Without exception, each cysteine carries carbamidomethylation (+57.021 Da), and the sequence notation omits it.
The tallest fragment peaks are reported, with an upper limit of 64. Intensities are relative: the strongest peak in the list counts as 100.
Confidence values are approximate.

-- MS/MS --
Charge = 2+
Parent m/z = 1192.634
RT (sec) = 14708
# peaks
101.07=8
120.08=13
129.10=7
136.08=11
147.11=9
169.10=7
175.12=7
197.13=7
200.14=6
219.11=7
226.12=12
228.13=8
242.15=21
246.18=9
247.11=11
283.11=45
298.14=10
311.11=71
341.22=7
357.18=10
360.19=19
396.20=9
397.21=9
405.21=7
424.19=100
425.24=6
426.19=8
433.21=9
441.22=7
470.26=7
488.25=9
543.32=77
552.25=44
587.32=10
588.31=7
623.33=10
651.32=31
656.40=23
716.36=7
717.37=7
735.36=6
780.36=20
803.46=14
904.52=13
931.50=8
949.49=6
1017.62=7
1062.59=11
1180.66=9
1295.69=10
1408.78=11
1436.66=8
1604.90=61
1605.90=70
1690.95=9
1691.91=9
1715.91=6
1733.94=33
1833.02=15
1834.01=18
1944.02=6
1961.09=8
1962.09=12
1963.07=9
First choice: M[+15.9949]YIQVEPVLDYLTFLPAEVK
Match confidence: 0.99
Modifications: oxidation on M1; Molecular formula: C113H174N22O32S; Bonds covered: 14 of 19
Interpreted peaks:
m/z 101.07: imm(Q)
m/z 120.08: imm(F)
m/z 129.10: y1-H2O
m/z 136.08: imm(Y)
m/z 147.11: y1
m/z 169.10: internal PA
m/z 197.13: internal PV
m/z 200.14: internal QV-CO
m/z 228.13: internal QV
m/z 242.15: internal IQ
m/z 246.18: y2
m/z 247.11: b2-CH4SO
m/z 283.11: a2
m/z 298.14: internal PAE
m/z 311.11: b2
m/z 341.22: internal IQV
m/z 357.18: internal QVE
m/z 360.19: b3-CH4SO
m/z 396.20: a3
m/z 397.21: internal PAEV
m/z 405.21: internal YIQ
m/z 424.19: b3
m/z 425.24: internal VEPV
m/z 470.26: internal IQVE
m/z 488.25: b4-CH4SO
m/z 543.32: y5
m/z 552.25: b4
m/z 587.32: b5-CH4SO
m/z 623.33: a5
m/z 651.32: b5
m/z 656.40: y6
m/z 716.36: b6-CH4SO
m/z 780.36: b6
m/z 803.46: y7
m/z 904.52: y8
m/z 1180.66: y10
m/z 1295.69: y11
m/z 1408.78: y12
m/z 1604.90: y14
m/z 1605.90: y14 isotope
m/z 1733.94: y15
m/z 1833.02: y16
m/z 1834.01: y16 isotope
m/z 1961.09: y17
m/z 1962.09: y17 isotope

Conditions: The origin of the sample is Homo sapiens. Conditions of this sample: material: cell line; strain: TOV112D. Digestion enzyme: trypsin. Frag. method: HCD.